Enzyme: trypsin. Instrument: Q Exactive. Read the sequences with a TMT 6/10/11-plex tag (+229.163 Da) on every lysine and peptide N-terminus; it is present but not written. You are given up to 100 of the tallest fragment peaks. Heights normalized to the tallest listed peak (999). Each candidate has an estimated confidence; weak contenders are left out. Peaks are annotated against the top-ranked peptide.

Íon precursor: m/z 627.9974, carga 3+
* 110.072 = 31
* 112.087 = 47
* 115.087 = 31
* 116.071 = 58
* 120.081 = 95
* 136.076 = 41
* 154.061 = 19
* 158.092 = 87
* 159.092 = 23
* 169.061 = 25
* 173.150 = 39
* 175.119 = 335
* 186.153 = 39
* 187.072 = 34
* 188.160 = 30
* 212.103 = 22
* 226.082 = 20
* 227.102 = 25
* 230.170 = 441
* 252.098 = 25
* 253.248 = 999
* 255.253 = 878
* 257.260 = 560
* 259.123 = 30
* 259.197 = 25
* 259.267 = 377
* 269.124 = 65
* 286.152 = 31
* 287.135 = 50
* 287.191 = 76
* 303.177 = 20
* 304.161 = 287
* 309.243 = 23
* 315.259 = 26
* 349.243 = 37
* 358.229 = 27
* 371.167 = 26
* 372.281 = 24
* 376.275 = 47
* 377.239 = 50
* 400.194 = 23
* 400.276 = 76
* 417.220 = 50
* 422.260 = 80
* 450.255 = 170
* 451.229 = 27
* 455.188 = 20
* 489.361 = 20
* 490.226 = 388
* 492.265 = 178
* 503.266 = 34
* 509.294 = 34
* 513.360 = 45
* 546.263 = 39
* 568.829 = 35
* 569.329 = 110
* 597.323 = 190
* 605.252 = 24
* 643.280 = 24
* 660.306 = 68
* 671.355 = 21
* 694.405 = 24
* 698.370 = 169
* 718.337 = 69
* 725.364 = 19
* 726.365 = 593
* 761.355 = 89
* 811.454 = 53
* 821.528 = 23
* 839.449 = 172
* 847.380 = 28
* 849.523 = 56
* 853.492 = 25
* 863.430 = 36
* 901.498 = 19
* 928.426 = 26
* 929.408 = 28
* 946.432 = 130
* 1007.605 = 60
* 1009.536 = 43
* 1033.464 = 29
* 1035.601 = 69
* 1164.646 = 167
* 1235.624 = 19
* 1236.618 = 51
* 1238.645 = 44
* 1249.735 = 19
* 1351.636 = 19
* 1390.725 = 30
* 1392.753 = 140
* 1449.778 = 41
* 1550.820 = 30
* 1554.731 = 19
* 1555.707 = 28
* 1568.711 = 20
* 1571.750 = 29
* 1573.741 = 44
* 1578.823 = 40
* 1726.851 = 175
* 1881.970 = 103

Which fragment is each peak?
imm R-NH3 = 112.087 | imm F = 120.081 | y1-NH3+ = 158.092 | imm W = 159.092 | y1+ = 175.119 | cleaved tag = 230.170 | y2-H2O+ = 286.152 | y2-NH3+ = 287.135 | y2+ = 304.161 | a1+ = 349.243 | b1+ = 377.239 | y4+ = 490.226 | b2+ = 492.265 | y5+ = 605.252 | y6+ = 718.337 | a3+ = 821.528 | y7+ = 847.380 | b3+ = 849.523 | a4+ = 1007.605 | y8+ = 1033.464 | b4+ = 1035.601 | b5+ = 1164.646 | y9+ = 1390.725 | b7+ = 1392.753 | b8+ = 1449.778 | a9+ = 1550.820 | b9+ = 1578.823 | p+ = 1881.970

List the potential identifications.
{"FDKWELDGEER": "confident"}

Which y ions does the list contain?
y1, y2, y4, y5, y6, y7, y8 and y9.

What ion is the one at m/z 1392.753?
The ion observed at m/z 1392.753 is b7+. It represents the first 7 residues (FDKWELD), charge 1+.

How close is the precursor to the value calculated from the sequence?
The calculated m/z comes out at 627.9964, for an error of +1.6 ppm.

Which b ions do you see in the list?
b1, b2, b3, b4, b5, b7, b8 and b9.